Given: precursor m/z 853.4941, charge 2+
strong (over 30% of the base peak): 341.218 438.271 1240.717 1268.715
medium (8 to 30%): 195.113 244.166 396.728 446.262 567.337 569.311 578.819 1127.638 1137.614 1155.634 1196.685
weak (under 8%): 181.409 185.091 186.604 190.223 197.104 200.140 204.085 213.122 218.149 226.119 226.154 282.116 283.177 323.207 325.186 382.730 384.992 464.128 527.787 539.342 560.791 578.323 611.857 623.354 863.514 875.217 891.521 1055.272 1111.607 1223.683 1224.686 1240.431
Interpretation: GRPK[Carbamidomethyl]APQVYTIPPPK [moderate, 65%]
Precursor neutral mass: 1704.974 Da
Fragment ions: 244.166 [y2], 341.218 [y3], 438.271 [y4], 567.337 [b5], 396.728 [b7^2], 891.521 [b8], 446.262 [b8^2], 527.787 [b9^2], 1155.634 [b10], 578.323 [b10^2], 1268.715 [b11], 226.154 [y2-18], 323.207 [y3-18], 197.104 [b2-17], 1137.614 [b10-18], 569.311 [b10-18^2], 539.342 [a5], 1127.638 [a10], 1240.717 [a11], 195.113 [int(PP)], 226.119 [int(PQ)], 283.177 [int(PK[Carbamidomethyl])], 325.186 [int(PQV)]

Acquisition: The digesting enzyme was trypsin. Instrument: Q Exactive, HCD.